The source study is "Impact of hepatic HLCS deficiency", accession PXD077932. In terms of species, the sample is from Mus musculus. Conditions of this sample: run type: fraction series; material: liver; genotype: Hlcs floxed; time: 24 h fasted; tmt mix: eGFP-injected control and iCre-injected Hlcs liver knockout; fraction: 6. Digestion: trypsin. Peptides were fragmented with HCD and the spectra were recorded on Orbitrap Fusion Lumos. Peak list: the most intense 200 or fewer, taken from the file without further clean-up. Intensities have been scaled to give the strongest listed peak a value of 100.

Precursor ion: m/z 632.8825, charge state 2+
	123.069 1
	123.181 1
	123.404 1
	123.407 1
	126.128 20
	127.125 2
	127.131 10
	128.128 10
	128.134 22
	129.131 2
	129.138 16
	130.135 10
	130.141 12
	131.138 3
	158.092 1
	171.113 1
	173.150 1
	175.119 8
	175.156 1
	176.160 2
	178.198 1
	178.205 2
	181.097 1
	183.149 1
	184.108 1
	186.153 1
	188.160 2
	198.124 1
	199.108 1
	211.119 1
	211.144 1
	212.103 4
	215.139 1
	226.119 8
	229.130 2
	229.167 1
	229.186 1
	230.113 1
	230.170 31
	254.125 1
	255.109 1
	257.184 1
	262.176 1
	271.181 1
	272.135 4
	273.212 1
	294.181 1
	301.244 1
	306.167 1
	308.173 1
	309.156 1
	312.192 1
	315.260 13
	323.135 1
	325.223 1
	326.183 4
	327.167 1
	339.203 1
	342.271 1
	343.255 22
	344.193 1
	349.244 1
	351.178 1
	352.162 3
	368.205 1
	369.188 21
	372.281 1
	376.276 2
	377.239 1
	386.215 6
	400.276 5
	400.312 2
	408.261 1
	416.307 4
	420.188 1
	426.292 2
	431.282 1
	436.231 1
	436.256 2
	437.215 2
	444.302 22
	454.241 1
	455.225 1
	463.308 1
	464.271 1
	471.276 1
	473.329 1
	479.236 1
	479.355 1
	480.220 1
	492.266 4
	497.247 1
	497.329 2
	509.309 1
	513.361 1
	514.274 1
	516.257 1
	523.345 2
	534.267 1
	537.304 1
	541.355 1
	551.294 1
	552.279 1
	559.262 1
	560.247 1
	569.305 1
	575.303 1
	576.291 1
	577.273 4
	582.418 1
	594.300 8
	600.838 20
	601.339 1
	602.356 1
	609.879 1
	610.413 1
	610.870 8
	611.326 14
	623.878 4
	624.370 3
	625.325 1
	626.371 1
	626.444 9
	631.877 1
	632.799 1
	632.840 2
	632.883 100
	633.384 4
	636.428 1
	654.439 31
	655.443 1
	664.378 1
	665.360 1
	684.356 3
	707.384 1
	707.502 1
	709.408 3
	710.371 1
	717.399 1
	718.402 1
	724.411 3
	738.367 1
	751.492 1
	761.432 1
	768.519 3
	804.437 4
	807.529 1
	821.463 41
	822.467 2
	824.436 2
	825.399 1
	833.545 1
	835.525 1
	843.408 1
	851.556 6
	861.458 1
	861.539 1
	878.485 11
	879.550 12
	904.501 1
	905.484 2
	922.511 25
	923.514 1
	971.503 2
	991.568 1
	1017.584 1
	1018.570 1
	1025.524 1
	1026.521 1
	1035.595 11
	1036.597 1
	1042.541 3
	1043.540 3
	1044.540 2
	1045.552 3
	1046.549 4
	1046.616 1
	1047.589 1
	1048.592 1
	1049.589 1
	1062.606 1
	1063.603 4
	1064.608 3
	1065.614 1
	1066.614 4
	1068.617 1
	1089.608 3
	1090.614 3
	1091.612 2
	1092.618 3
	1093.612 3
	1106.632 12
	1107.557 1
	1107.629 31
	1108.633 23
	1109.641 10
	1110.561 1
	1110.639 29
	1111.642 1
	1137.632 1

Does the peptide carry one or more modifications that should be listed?
The answer is yes: a TMT 6/10/11-plex tag on the N-terminus.

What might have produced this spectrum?
[TMT6plex]-LTPLPQPNR
Reliability: 99%

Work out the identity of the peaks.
[(126.128, "reporter"), (127.125, "reporter"), (127.131, "reporter"), (128.128, "reporter"), (128.134, "reporter"), (129.131, "reporter"), (129.138, "reporter"), (130.135, "reporter"), (130.141, "reporter"), (131.138, "reporter"), (158.092, "y1-NH3"), (171.113, "int. TP-CO"), (175.119, "y1"), (181.097, "int. TP-H2O"), (183.149, "int. PL-CO"), (184.108, "int. PN-CO"), (198.124, "int. PQ-CO"), (199.108, "int. TP"), (211.144, "int. PL"), (212.103, "int. PN"), (226.119, "int. PQ"), (230.170, "whole tag"), (272.135, "y2-NH3"), (294.181, "int. TPL-H2O"), (306.167, "y5²⁺"), (312.192, "int. TPL"), (315.260, "a1"), (339.203, "int. LPQ"), (343.255, "b1"), (368.205, "y3-H2O"), (369.188, "y3-NH3"), (386.215, "y3"), (416.307, "a2"), (426.292, "b2-H2O"), (436.256, "int. PLPQ"), (437.215, "int. PQPN"), (444.302, "b2"), (497.247, "y4-NH3"), (513.361, "a3"), (514.274, "y4"), (523.345, "b3-H2O"), (541.355, "b3"), (594.300, "y5-NH3"), (611.326, "y5"), (623.878, "p-H2O²⁺"), (624.370, "p-NH3²⁺"), (626.444, "a4"), (632.883, "p²⁺"), (633.384, "p²⁺+i"), (636.428, "b4-H2O"), (654.439, "b4"), (655.443, "b4+i"), (707.384, "y6-NH3"), (724.411, "y6"), (751.492, "b5"), (804.437, "y7-NH3"), (821.463, "y7"), (822.467, "y7+i"), (851.556, "a6"), (861.539, "b6-H2O"), (879.550, "b6"), (904.501, "y8-H2O"), (905.484, "y8-NH3"), (922.511, "y8"), (923.514, "y8+i")]

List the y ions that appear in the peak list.
y1, y3, y4, y5, y6, y7 and y8.

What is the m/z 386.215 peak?
The peak at m/z 386.215 comes from y3, that is, the last 3 residues (PNR), charge 1+.

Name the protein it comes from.
Microsomal glutathione S-transferase 1 (Mgst1, Q91VS7), residues 122 to 130.

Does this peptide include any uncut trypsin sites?
No, none.